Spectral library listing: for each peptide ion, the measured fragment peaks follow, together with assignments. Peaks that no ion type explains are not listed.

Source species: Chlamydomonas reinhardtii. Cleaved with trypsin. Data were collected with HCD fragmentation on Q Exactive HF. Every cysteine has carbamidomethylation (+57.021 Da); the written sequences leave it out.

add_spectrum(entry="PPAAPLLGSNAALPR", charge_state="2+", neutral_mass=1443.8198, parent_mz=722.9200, mz=[112.087, 157.108, 158.092, 167.118, 175.118, 195.113, 238.154, 240.133, 255.144, 266.149, 272.171, 309.192, 337.187, 785.425, 898.510, 1011.585, 1108.649, 1179.665, 1250.709, 1347.768], int=[150, 100, 214, 238, 787, 406, 146, 410, 128, 617, 346, 298, 635, 393, 237, 132, 999, 153, 162, 164], ion=["immonium R-NH3", "y1-H2O", "y1-NH3", "a2", "y1", "b2", "a3", "int. PAA", "y2-NH3", "b3", "y2", "a4", "b4", "y8", "y9", "y10", "y11", "y12", "y13", "y14"])
Confidence: almost certain, 99%

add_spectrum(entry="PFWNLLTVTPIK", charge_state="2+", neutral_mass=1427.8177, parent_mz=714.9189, mz=[120.081, 129.102, 130.086, 147.113, 159.091, 171.112, 173.128, 183.112, 183.149, 197.128, 199.107, 200.139, 201.123, 211.144, 215.138, 217.133, 227.175, 228.134, 245.128, 260.197, 273.134, 284.158, 301.128, 302.172, 306.160, 310.212, 312.190, 328.224, 334.154, 341.216, 357.249, 403.214, 414.210, 415.254, 431.204, 440.282, 442.267, 448.195, 458.298, 528.222, 545.249, 557.359, 561.280, 630.340, 658.325, 658.412, 771.488, 854.440, 884.569, 998.609, 1184.690], int=[243, 109, 165, 272, 417, 35, 67, 33, 287, 26, 42, 59, 93, 183, 54, 999, 30, 94, 395, 103, 23, 53, 206, 34, 39, 27, 31, 22, 80, 63, 418, 25, 85, 29, 70, 37, 22, 52, 196, 24, 84, 33, 24, 36, 54, 58, 65, 33, 37, 50, 36], ion=["immonium F", "y1-H2O", "y1-NH3", "y1", "immonium W", "int. TP-CO", "int. TV-CO", "int. TV-H2O", "int. PI-CO", "int. LT-H2O", "int. TP", "int. NL-CO", "int. TV", "int. PI", "int. LT", "a2", "int. LL", "int. NL", "b2", "y2", "int. WN-CO", "int. TVT-H2O", "int. WN", "int. TVT", "int. FW-CO", "int. LLT-H2O", "int. TPI", "int. LLT", "int. FW", "int. NLL", "y3", "a3", "int. WNL", "int. LTVT", "b3", "y4-H2O", "int. NLLT", "int. FWN", "y4", "b4-NH3", "b4", "y5", "int. FWNL", "a5", "b5", "y6", "y7", "b7-H2O", "y8", "y9", "y10"])
Confidence: almost certain, 99%

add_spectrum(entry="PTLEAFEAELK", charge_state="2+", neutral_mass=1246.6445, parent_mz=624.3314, mz=[102.055, 120.081, 129.102, 130.086, 147.112, 171.113, 181.097, 199.108, 260.197, 294.181, 312.117, 314.169, 330.131, 344.182, 348.155, 371.228, 389.237, 415.218, 419.192, 460.274, 589.319, 736.383, 807.417, 936.463, 1049.556], int=[189, 670, 487, 190, 457, 999, 748, 613, 373, 174, 96, 136, 126, 70, 204, 94, 121, 92, 88, 143, 78, 92, 97, 88, 97], ion=["immonium E", "immonium F", "y1-H2O", "y1-NH3", "y1", "a2", "b2-H2O", "b2", "y2", "b3-H2O", "int. EAE-H2O", "int. LEA", "int. EAE", "int. TLE", "int. EAF", "y3-H2O", "y3", "int. TLEA", "int. AFEA", "y4", "y5", "y6", "y7", "y8", "y9"])
Confidence: almost certain, 99%

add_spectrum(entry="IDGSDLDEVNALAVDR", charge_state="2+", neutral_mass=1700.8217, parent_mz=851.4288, mz=[158.093, 175.119, 201.124, 211.106, 229.119, 242.078, 258.146, 260.088, 273.120, 375.115, 460.253, 573.342, 644.373, 758.419, 857.483, 986.530, 1101.558, 1214.629, 1329.664], int=[208, 999, 239, 48, 174, 102, 106, 123, 98, 178, 145, 57, 94, 190, 179, 125, 276, 104, 71], ion=["y1-NH3", "y1", "a2", "b2-H2O", "b2", "int. DGS-H2O", "a3", "int. DGS", "y2-NH3", "int. DGSD", "y4", "y5", "y6", "y7", "y8", "y9", "y10", "y11", "y12"])
Confidence: almost certain, 99%